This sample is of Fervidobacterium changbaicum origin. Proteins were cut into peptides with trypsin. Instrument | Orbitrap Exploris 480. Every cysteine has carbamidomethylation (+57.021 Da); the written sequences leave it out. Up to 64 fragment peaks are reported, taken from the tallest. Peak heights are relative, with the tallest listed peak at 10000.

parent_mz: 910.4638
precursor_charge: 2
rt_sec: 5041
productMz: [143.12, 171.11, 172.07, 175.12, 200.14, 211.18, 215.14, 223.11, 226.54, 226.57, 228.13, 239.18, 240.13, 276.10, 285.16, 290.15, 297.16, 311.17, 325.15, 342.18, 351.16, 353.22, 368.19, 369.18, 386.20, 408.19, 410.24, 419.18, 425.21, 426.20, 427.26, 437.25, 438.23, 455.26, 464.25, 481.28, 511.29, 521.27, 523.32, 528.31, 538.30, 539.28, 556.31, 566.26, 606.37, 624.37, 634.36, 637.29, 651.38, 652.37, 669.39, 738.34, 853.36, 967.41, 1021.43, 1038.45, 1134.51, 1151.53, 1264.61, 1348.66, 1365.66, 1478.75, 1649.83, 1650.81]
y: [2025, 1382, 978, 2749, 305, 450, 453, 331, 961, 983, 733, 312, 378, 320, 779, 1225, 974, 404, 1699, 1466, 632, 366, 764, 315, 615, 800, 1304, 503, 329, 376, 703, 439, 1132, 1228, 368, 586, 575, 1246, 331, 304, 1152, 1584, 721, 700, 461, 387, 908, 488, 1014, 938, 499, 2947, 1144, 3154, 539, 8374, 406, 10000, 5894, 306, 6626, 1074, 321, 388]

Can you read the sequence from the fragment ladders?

Taking the precursor at m/z 910.4638 with its charge of 2+, we get a neutral mass of 1818.913 Da.

y ladder (C-terminus first), start = water + proton (19.018):
y1 175.12: +156.10 = R
y2 290.15: +115.03 = D
y3 419.18: +129.03 = E
y4 566.26: +147.08 = F
y5 637.29: +71.03 = A
y6 738.34: +101.05 = T
y7 853.36: +115.02 = D
y8 967.41: +114.05 = N
y9 1038.45: +71.04 = A
y10 1151.53: +113.08 = L/I
y11 1264.61: +113.08 = L/I
y12 1365.66: +101.05 = T
y13 1478.75: +113.09 = L/I
From the last y ion to the intact peptide (MH+): 341.17 = residues not identified by this step

b fragments, read from the N-terminus, starting with one proton (1.007):
b2 171.11: +170.10 = possibly A + V, or G + L/I
b3 228.13: +57.02 = G
b4 342.18: +114.05 = N
b5 455.26: +113.08 = L/I
b6 556.31: +101.05 = T
b7 669.39: +113.08 = L/I

These steps get as far as [170.10 Da]GNLTLLANDTAFEDR, leaving the gaps open. Mass does not tell L from I, so L stands for either.

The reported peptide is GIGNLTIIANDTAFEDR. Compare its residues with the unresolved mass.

- GI: calculated 170.106, observed 170.10
The whole peptide comes to 1818.911 Da, against 1818.913 measured.

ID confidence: near certain, 99%
Assigned peaks: 143.12 -> a2; 171.11 -> b2; 172.07 -> int GN; 175.12 -> y1; 200.14 -> a3; 215.14 -> int LT; 228.13 -> b3; 285.16 -> int IGN; 290.15 -> y2; 325.15 -> b4-NH3; 342.18 -> b4; 386.20 -> int GNLT; 419.18 -> y3; 427.26 -> a5; 437.25 -> b5-H2O; 438.23 -> b5-NH3; 455.26 -> b5; 528.31 -> a6; 538.30 -> b6-H2O; 539.28 -> b6-NH3; 556.31 -> b6; 566.26 -> y4; 637.29 -> y5; 651.38 -> b7-H2O; 652.37 -> b7-NH3; 669.39 -> b7; 738.34 -> y6; 853.36 -> y7; 967.41 -> y8; 1021.43 -> y9-NH3; 1038.45 -> y9; 1134.51 -> y10-NH3; 1151.53 -> y10; 1264.61 -> y11; 1365.66 -> y12; 1478.75 -> y13